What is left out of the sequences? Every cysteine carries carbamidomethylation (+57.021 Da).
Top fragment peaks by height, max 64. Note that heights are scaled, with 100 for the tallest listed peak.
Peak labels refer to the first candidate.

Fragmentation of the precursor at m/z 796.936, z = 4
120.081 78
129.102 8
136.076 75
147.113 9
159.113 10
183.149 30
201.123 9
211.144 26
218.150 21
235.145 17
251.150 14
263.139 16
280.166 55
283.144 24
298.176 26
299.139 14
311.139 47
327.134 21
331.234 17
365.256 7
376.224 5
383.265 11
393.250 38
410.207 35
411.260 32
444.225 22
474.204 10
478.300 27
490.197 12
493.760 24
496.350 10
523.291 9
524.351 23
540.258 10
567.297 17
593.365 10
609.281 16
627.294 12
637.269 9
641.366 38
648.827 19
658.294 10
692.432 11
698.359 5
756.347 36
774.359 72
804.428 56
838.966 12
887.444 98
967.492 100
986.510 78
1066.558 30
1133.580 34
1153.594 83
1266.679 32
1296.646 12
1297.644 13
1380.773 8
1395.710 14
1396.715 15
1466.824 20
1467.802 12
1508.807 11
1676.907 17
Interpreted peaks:
y1	147.113
y2	218.150
y3	331.234
y4	478.300
y5	641.366
y6	804.428
y7	967.492
y8	1066.558
y9	1153.594
y10	1266.679
y14²⁺	838.966
y25²⁺	1467.802
b2	251.150
b5	540.258
b6	627.294
b7	774.359
b8	887.444
b8²⁺	444.225
b9	986.510
b9²⁺	493.760
b10	1133.580
b10²⁺	567.297
b11	1296.646
b11²⁺	648.827
b12	1395.710
b12²⁺	698.359
b13	1508.807
y1-H2O	129.102
y2-NH3	201.123
b6-H2O	609.281
b7-H2O	756.347
internal IP-CO	183.149
internal IP	211.144
internal YV-CO	235.145
internal YV	263.139
internal PLS-H2O	280.166
internal FY-CO	283.144
internal PLS	298.176
internal YY-CO	299.139
internal FY	311.139
internal YY	327.134
internal YVI	376.224
internal VFY	410.207
internal IPLS	411.260
internal YYF	474.204
internal YYY	490.197
internal LVFY	523.291
internal YYYF	637.269
F immonium	120.081
Y immonium	136.076
b11 M+1	1297.644
b12 M+1	1396.715
Proposed sequence: IHSMASFLVFYVIPLSIISVYYYFIAK [high]
Theoretical neutral mass: 3183.7123 Da; Organism: Homo sapiens

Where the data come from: Source species: Homo sapiens. The proteins had been digested by trypsin. Fragmentation | HCD.